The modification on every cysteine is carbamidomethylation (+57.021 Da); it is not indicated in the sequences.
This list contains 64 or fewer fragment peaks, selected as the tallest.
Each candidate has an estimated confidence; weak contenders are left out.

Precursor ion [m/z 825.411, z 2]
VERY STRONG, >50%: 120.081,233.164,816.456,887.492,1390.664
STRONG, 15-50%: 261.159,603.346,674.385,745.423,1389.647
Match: FLGGGDDTAAAAANGTLK, probability 0.90
Modifications: none | Monoisotopic mass: 1648.8057 Da | Matched intensity: 87% | Cleavages seen: 6 of 17 | From protein: Glutaredoxin domain-containing protein (CHLRE_12g513750v5, A0A2K3D3L4) | Protein positions: 80-97 | Species: Chlamydomonas reinhardtii
Fragment matches:
  120.081 F immonium
  233.164 a(2)
  816.456 y(9)
  887.492 y(10)
  261.159 b(2)
  745.423 y(8)
  1389.647 y(16)
  674.385 y(7)
  603.346 y(6)

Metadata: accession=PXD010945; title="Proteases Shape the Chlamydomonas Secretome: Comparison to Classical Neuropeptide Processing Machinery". In terms of species, the sample is from Chlamydomonas reinhardtii. The sample: material: soluble secretome of mating gametes; extract: SDS-PAGE gel slice, tryptic digest. Digestion of the proteins employed trypsin. Analysis was carried out on Orbitrap Fusion.